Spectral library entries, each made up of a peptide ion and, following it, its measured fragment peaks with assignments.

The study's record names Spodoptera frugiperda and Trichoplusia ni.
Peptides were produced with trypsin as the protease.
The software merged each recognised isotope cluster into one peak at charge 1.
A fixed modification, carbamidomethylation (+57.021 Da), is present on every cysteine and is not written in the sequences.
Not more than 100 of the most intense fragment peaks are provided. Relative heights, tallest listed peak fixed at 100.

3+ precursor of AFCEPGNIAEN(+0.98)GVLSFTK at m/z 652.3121
-----
  120.0811 17 "imm(F)"
  149.0448 6
  151.1385 4
  163.8317 4
  167.0585 5
  173.1286 24
  175.3186 4
  178.2114 15
  191.1181 9 "a2+"
  201.1221 5
  215.1373 6
  221.0845 10
  225.0439 5
  226.0424 5
  230.1136 5
  239.0950 9
  243.1333 9
  248.1579 5 "y2+"
  269.1253 18 "int PGN"
  290.0831 5
  335.9239 5
  341.0164 18
  348.0175 4
  355.0689 61
  359.0272 100
  361.1096 5
  379.1443 12 "b3+"
  417.1764 6
  429.0876 24
  430.0870 70
  482.2611 19 "y4+"
  508.1890 6 "b4+"
  543.1853 5
  595.3503 12 "y5+"
  650.3433 5
  751.4407 9 "y7+"
  759.2780 6 "b7-NH3+"
  776.3047 43 "b7+"
  866.4615 36 "y8+"
  977.4964 9 "y9-H2O+"
  995.5112 28 "y9+"
  996.4993 25
  1066.5366 21 "y10+"
-----
Assignment confidence: 99%